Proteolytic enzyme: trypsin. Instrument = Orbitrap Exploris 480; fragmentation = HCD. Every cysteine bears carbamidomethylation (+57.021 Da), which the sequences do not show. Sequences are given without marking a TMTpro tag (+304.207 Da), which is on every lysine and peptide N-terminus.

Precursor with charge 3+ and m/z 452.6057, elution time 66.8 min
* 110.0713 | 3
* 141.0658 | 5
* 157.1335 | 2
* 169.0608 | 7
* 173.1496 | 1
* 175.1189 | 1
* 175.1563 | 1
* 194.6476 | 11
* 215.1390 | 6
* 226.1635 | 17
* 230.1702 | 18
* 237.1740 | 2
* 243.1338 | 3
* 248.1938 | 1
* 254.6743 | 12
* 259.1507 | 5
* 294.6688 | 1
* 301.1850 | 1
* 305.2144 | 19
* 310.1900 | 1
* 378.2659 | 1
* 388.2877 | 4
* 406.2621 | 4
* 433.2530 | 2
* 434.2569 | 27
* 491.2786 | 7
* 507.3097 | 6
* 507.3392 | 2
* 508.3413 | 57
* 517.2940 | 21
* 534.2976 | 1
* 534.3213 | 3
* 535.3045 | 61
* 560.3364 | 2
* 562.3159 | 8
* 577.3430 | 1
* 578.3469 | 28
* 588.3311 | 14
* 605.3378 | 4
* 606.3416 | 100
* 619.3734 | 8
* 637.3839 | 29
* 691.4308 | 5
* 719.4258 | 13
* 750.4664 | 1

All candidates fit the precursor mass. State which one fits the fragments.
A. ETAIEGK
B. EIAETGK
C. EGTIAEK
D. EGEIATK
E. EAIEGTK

Best fit: A

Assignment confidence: 99%
Assigned peaks: internal IE-CO = 215.1390, y(1)^2 = 226.1635, internal IE = 243.1338, y(2)^2 = 254.6743, tag ion = 305.2144, y(3)-H2O^2 = 310.1900, a(1) = 406.2621, b(1) = 434.2569, a(2) = 507.3097, y(2) = 508.3413, b(2)-H2O = 517.2940, b(2) = 535.3045, a(3) = 578.3469, b(3)-H2O = 588.3311, b(3) = 606.3416, y(3)-H2O = 619.3734, y(3) = 637.3839, a(4) = 691.4308, b(4) = 719.4258, y(4) = 750.4664